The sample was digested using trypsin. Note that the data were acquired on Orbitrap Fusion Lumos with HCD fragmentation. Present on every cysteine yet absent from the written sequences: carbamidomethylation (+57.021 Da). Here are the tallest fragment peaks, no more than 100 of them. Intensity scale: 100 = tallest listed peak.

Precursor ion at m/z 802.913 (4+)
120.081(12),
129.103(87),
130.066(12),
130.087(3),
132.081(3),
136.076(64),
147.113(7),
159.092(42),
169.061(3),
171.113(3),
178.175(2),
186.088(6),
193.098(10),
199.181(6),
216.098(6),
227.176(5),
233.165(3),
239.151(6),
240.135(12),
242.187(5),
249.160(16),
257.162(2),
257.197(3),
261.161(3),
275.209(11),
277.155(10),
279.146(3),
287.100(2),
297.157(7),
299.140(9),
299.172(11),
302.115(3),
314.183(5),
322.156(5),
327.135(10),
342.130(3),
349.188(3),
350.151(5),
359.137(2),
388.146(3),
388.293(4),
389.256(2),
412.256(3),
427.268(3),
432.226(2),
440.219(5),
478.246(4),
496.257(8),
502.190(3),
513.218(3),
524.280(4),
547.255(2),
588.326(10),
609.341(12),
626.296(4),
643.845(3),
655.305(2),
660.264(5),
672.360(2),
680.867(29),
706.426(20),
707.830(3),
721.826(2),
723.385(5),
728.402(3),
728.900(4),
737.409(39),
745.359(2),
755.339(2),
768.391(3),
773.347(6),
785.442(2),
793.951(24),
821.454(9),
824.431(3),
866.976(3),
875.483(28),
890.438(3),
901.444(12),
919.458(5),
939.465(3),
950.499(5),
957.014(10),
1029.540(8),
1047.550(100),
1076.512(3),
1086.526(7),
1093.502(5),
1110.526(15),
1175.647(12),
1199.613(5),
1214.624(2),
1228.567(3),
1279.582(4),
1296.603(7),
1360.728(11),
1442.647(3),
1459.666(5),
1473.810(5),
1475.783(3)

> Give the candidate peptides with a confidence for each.
GYKFLNTNGDWYYILGQKPEDGGGFLKK
Confidence: 99%
Could also be: none in contention

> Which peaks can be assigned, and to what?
{"imm(F)": 120.081, "y1-H2O": 129.103, "y1-NH3": 130.087, "imm(Y)": 136.076, "y1": 147.113, "imm(W)": 159.092, "int(LG)": 171.113, "int(GQ)": 186.088, "a2": 193.098, "int(IL-CO)": 199.181, "int(NT)": 216.098, "int(IL)": 227.176, "int(FL-CO)": 233.165, "int(LK)": 242.187, "int(YI-CO)": 249.160, "int(QK)": 257.162, "y2-H2O": 257.197, "int(FL)": 261.161, "y2": 275.209, "int(YI)": 277.155, "int(NGD)": 287.100, "int(YY-CO)": 299.140, "int(LGQ)": 299.172, "int(DW)": 302.115, "int(GQK)": 314.183, "int(WY-CO)": 322.156, "int(YY)": 327.135, "int(PED)": 342.130, "b3": 349.188, "int(WY)": 350.151, "int(GDW)": 359.137, "int(TNGD)": 388.146, "y3": 388.293, "int(KFL)": 389.256, "int(ILGQ)": 412.256, "int(LGQK)": 427.268, "int(YYI)": 440.219, "b4-H2O": 478.246, "b4": 496.257, "int(WYY)": 513.218, "y10++": 524.280, "b10-NH3++": 547.255, "y11++": 588.326, "b5": 609.341, "int(WYYI)": 626.296, "y12-NH3++": 643.845, "y13-NH3++": 672.360, "y13++": 680.867, "y7": 706.426, "b12-NH3++": 721.826, "b6": 723.385, "y14-H2O++": 728.402, "y14-NH3++": 728.900, "y14++": 737.409, "y15-NH3++": 785.442, "y15++": 793.951, "y8": 821.454, "b7": 824.431, "y16-NH3++": 866.976, "y16++": 875.483, "y9": 950.499, "y17++": 957.014, "y10-H2O": 1029.540, "y10": 1047.550, "b10-NH3": 1093.502, "b10": 1110.526, "y11": 1175.647, "b11-NH3": 1279.582, "b11": 1296.603, "y13": 1360.728, "b12-NH3": 1442.647, "b12": 1459.666, "y14": 1473.810}

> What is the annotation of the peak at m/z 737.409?
The ion observed at m/z 737.409 is y14++. It represents the last 14 residues (LGQKPEDGGGFLKK), charge 2+.